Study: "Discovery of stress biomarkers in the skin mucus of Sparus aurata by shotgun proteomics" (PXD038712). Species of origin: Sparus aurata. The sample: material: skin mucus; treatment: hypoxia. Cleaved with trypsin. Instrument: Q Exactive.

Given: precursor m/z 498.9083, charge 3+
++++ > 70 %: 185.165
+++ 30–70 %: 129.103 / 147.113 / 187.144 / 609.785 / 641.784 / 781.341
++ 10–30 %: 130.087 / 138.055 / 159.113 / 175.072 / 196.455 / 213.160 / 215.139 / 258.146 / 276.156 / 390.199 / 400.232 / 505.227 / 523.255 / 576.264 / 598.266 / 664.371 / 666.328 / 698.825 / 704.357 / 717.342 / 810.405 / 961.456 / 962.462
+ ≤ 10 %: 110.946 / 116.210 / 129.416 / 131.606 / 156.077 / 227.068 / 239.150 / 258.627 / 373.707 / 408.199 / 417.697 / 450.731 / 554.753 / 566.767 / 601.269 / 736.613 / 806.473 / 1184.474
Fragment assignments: 129.10 -> y1-H2O; 130.09 -> y1-NH3; 147.11 -> y1; 175.07 -> internal-SS; 185.17 -> a2; 213.16 -> b2; 258.15 -> y2-H2O; 276.16 -> y2; 390.20 -> y3; 408.20 -> y7-NH3^2+; 505.23 -> y4; 554.75 -> y9^2+; 576.26 -> y5; 598.27 -> y10^2+; 609.79 -> y11-CH4SO^2+; 641.78 -> y11^2+; 704.36 -> y6; 961.46 -> y8; 962.46 -> y8 13C
Suggested sequence: VLSSM(ox)EQKADNEK, confident
Formula: C60H103N17O25S
Monoisotopic mass: 1493.7032 Da
Precursor error: -0.1 ppm
Cleavages seen: 10 of 12
From protein: 14-3-3 domain-containing protein (ywhaz, A0A671TNW1)
Neutral mass: 1493.703 Da